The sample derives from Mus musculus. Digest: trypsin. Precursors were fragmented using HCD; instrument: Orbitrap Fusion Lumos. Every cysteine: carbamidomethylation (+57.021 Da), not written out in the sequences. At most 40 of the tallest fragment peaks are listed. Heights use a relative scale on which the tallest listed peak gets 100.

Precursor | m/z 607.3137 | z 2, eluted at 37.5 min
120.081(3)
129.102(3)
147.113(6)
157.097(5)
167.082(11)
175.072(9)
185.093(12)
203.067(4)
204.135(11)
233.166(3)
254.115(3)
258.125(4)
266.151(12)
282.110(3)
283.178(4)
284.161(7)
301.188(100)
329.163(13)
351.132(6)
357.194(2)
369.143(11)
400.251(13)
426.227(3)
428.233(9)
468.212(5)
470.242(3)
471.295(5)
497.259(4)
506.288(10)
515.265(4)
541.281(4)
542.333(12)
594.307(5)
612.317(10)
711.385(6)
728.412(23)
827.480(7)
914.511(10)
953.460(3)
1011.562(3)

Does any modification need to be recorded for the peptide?
No, none to report.

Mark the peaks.
y1 (147.11); y2 (204.14); y3 (301.19); y4 (400.25); y5 (471.30); y6 (542.33); y7 (728.41); y8 (827.48); y9 (914.51); y10 (1011.56); y10^2 (506.29); b2 (203.07); y1-18 (129.10); y3-18 (283.18); y3-17 (284.16); y7-17 (711.39); b3-18 (282.11); b4-18 (369.14); b5-18 (468.21); a2 (175.07); internal-SP-28 (157.10); internal-SP-18 (167.08); internal-SP (185.09); internal-WA (258.13); internal-WAA (329.16); internal-VWA (357.19); internal-VWAA (428.23); internal-PSVW (470.24); internal-PSVWA (541.28); internal-PSVWAA (612.32)

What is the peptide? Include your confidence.
DSPSVWAAVPGK
Estimated probability: 0.99

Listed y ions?
y1, y2, y3, y4, y5, y6, y7, y8, y9 and y10.

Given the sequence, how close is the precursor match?
Theory gives m/z 607.3142; the error is then -0.9 ppm.

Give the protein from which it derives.
Profilin-1 (Pfn1, P62962), residues 27 to 38.

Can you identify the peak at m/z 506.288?
The annotation at m/z 506.288 is y10^2, which stands for the last 10 residues (PSVWAAVPGK), charge 2+.